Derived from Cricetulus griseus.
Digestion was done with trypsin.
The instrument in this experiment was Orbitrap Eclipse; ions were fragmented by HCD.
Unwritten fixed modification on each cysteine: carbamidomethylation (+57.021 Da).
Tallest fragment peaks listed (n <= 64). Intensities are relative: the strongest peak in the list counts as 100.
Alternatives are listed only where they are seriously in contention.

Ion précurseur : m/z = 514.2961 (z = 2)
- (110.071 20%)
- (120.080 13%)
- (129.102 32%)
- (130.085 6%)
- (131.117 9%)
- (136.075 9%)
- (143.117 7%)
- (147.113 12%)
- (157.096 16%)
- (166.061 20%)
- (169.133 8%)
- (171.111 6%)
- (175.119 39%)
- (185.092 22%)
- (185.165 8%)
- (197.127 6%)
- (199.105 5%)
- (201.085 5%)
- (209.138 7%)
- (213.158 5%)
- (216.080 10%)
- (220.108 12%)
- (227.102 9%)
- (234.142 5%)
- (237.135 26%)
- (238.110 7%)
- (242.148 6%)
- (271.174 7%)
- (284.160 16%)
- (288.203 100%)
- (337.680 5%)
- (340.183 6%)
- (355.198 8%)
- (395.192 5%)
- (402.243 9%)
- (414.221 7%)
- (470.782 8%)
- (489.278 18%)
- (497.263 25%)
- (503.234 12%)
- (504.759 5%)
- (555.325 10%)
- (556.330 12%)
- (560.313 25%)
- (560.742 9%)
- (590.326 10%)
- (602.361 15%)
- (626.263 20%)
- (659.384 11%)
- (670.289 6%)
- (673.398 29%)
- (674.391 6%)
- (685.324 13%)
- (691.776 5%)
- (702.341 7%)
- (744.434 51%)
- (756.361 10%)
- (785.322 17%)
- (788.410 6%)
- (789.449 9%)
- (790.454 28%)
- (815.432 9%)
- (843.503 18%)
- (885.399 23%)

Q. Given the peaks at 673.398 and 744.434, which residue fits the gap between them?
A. Taking the difference yields 71.036, in agreement with alanine (A), residue mass 71.037.

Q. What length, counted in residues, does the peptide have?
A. Its length is 10 residues.

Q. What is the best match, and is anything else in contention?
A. SPVAATVVQR (prob. 99%)

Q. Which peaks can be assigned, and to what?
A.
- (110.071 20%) none
- (120.080 13%) none
- (129.102 32%) none
- (130.085 6%) none
- (131.117 9%) none
- (136.075 9%) none
- (143.117 7%) none
- (147.113 12%) none
- (157.096 16%) a2
- (166.061 20%) none
- (169.133 8%) none
- (171.111 6%) none
- (175.119 39%) y1
- (185.092 22%) b2
- (185.165 8%) none
- (197.127 6%) none
- (199.105 5%) none
- (201.085 5%) none
- (209.138 7%) none
- (213.158 5%) none
- (216.080 10%) none
- (220.108 12%) none
- (227.102 9%) none
- (234.142 5%) none
- (237.135 26%) none
- (238.110 7%) none
- (242.148 6%) internal VAA
- (271.174 7%) none
- (284.160 16%) b3
- (288.203 100%) none
- (337.680 5%) none
- (340.183 6%) none
- (355.198 8%) b4
- (395.192 5%) none
- (402.243 9%) y3
- (414.221 7%) none
- (470.782 8%) y9²⁺
- (489.278 18%) none
- (497.263 25%) none
- (503.234 12%) none
- (504.759 5%) none
- (555.325 10%) none
- (556.330 12%) none
- (560.313 25%) none
- (560.742 9%) none
- (590.326 10%) none
- (602.361 15%) y5
- (626.263 20%) none
- (659.384 11%) none
- (670.289 6%) none
- (673.398 29%) y6
- (674.391 6%) none
- (685.324 13%) none
- (691.776 5%) none
- (702.341 7%) none
- (744.434 51%) y7
- (756.361 10%) none
- (785.322 17%) none
- (788.410 6%) none
- (789.449 9%) none
- (790.454 28%) none
- (815.432 9%) none
- (843.503 18%) y8
- (885.399 23%) none

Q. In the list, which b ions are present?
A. b2, b3 and b4.

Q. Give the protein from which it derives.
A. Eukaryotic translation initiation factor 4 gamma, 3 (Eif4g3, A0A8C2N0C6), residues 568 to 577.

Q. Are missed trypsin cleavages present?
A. The peptide contains none.

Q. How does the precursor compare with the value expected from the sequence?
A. With a calculated m/z of 514.2984, the error comes to -4.4 ppm.